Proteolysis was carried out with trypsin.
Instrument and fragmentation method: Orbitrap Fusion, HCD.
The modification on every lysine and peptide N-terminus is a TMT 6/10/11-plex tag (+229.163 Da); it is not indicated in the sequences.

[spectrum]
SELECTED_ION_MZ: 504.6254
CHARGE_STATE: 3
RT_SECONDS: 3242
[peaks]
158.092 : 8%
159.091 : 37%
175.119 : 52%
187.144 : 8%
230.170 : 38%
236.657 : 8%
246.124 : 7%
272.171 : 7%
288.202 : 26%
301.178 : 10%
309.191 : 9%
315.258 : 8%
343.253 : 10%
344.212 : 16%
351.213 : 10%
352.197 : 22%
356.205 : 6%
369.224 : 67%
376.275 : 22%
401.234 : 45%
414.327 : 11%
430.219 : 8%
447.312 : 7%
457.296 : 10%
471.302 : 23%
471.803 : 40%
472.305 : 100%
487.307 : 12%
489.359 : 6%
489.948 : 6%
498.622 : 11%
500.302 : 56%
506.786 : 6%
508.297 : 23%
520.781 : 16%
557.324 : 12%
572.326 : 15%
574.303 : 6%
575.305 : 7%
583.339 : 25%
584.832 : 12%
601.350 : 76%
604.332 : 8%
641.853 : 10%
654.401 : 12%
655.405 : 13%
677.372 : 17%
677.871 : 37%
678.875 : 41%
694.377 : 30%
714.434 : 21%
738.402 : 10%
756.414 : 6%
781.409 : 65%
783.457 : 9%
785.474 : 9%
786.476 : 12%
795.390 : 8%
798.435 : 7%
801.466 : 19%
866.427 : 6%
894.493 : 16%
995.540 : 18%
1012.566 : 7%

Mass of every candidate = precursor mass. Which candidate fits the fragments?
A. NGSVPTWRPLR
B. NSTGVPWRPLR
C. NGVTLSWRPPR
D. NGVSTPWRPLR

NGVTLSWRPPR, listed as C. Ion matches (b and y): 5 for A, 4 for B, 15 for C and 8 for D.

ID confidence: almost certain
Fragment assignments: y1-NH3 = 158.092; imm(W) = 159.091; y1 = 175.119; cleaved tag = 230.170; y2 = 272.171; b1 = 344.212; y3-H2O = 351.213; y3-NH3 = 352.197; y5²⁺ = 356.205; y3 = 369.224; b2 = 401.234; internal SWR = 430.219; a3 = 472.305; precursor-H2O³⁺ = 498.622; b3 = 500.302; y8²⁺ = 506.786; y4-NH3 = 508.297; b8²⁺ = 572.326; b4-H2O = 583.339; y10²⁺ = 584.832; b4 = 601.350; y5-NH3 = 694.377; b5 = 714.434; y6-NH3 = 781.409; b6-H2O = 783.457; y6 = 798.435; b6 = 801.466; y7-NH3 = 894.493; y8-NH3 = 995.540; y8 = 1012.566